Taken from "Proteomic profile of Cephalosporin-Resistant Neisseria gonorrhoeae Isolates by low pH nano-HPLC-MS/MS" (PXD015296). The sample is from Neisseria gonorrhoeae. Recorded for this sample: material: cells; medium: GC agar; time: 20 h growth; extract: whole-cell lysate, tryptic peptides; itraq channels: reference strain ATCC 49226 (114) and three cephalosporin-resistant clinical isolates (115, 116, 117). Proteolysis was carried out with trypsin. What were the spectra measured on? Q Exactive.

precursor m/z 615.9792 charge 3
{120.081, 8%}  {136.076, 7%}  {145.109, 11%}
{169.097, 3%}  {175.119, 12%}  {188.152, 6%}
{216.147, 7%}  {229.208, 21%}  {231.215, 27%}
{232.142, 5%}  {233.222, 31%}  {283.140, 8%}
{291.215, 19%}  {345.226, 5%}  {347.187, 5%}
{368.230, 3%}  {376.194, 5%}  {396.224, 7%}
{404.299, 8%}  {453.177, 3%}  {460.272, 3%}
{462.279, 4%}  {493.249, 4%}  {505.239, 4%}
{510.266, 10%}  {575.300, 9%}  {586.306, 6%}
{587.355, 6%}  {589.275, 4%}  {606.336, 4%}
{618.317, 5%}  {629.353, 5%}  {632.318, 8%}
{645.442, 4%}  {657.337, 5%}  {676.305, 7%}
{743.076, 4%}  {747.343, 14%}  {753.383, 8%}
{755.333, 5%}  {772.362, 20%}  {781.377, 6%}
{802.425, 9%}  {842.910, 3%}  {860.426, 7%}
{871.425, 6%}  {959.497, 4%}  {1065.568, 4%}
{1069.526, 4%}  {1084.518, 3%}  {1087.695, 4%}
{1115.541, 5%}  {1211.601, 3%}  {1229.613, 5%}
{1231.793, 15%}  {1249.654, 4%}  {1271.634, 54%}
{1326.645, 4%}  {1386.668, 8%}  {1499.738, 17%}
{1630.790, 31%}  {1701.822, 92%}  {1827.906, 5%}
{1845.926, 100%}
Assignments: no assignments
Sequence: not identified